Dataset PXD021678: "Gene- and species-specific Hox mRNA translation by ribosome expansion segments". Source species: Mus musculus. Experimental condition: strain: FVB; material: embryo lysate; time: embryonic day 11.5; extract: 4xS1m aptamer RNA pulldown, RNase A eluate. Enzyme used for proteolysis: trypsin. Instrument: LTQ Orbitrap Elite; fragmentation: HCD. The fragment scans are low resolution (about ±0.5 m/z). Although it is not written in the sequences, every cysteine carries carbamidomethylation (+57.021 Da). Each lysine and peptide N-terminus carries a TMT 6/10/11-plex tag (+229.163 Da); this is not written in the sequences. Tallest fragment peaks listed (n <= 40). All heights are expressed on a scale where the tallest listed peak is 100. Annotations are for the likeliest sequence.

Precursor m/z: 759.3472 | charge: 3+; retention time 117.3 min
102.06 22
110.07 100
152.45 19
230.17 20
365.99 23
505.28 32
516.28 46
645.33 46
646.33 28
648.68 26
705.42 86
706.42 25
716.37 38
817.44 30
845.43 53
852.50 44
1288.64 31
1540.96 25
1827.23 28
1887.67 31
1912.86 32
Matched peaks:
505.28: y5
705.42: y7 +SI
852.50: y8 +F
516.28: b3 +DGN
645.33: b4 +E
845.43: b6 +AE
817.44: a6
716.37: b5 or y13++
110.07: immonium H
706.42: y7 13C
What it could be:
  DGNEAEPDDDHFSIGVSSR [probable]
Modified residues: only the fixed ones | Error: +0.3 ppm | Bond coverage: 6 of 18 | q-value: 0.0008 | Source protein: RISC-loading complex subunit TARBP2 (Tarbp2, P97473) | Position in protein: 233-251 | Observed mass: 2275.020 Da